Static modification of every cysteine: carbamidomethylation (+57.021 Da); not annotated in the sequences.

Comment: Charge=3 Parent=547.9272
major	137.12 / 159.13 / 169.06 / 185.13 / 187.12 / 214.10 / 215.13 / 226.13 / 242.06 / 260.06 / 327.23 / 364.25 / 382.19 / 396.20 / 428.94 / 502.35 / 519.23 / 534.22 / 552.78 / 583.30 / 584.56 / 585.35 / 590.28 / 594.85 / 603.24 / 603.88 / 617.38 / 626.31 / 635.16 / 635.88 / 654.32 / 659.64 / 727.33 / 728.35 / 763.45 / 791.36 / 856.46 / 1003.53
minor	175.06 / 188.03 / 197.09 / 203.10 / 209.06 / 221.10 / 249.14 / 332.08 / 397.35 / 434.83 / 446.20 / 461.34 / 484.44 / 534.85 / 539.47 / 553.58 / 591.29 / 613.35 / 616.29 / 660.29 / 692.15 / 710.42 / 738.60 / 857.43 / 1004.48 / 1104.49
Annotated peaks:
159.13: b2
185.13: y1
260.06: b3
332.08: y2
396.20: y6++
446.20: y3
534.22: y8++
583.30: y4
635.16: y10++
654.32: y5
692.15: y11++
791.36: y6
First choice: TGTITTFEHAHNM(ox)R(+10) (firm, 99%)
Formula: C62[13C]6H106N18[15N]4O23S
Backbone bonds with an ion: 10 of 13
Order not fixed by the main ion series: T1-G2, F7-E8

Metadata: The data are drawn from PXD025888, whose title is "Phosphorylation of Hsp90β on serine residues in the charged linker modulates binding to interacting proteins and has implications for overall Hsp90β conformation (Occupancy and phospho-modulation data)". The sample derives from Homo sapiens. The experiment used Orbitrap Fusion as its mass spectrometer. Fragment m/z values are accurate only to about 0.5.